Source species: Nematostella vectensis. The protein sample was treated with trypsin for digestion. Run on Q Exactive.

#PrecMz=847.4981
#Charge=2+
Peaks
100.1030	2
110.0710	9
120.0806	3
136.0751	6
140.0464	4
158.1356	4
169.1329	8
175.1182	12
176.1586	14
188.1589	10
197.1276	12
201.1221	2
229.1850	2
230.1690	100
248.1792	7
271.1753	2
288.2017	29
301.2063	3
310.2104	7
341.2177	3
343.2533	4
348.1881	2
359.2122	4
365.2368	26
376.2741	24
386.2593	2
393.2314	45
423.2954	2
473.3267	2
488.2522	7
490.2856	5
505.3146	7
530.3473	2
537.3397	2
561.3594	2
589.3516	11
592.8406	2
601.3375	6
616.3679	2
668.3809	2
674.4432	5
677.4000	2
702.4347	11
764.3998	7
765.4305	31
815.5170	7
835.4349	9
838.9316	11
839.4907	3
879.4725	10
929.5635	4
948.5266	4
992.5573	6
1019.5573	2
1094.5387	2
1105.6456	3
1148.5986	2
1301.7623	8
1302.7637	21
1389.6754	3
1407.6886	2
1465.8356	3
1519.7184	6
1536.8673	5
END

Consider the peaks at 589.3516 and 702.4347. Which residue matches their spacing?
The two peaks differ by 113.0831; this matches leucine or isoleucine (L/I), residue mass 113.0841.

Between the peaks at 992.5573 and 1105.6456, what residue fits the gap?
It works out to 113.0883, which fits leucine or isoleucine (L/I) (residue mass 113.0841).

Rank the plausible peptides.
[TMT6plex]-YPVILNPYEK[TMT6plex]
Estimated probability: 99%
Close rivals: n/a

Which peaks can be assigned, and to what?
136.0751 imm(Y), 230.1690 whole tag, 310.2104 internal-PVI, 341.2177 internal-ILN, 365.2368 a1, 376.2741 y1, 393.2314 b1, 423.2954 internal-PVIL, 490.2856 b2, 505.3146 y2, 537.3397 internal-PVILN, 561.3594 a3, 589.3516 b3, 668.3809 y3, 674.4432 a4, 702.4347 b4, 765.4305 y4, 815.5170 b5, 879.4725 y5, 929.5635 b6, 992.5573 y6, 1105.6456 y7, 1301.7623 y9

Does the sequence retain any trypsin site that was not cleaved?
No, none.

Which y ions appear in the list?
y1, y2, y3, y4, y5, y6, y7 and y9.

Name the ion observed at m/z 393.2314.
At m/z 393.2314: b1, corresponding to the first residue (Y), charge 1+.

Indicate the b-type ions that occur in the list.
b1, b2, b3, b4, b5 and b6.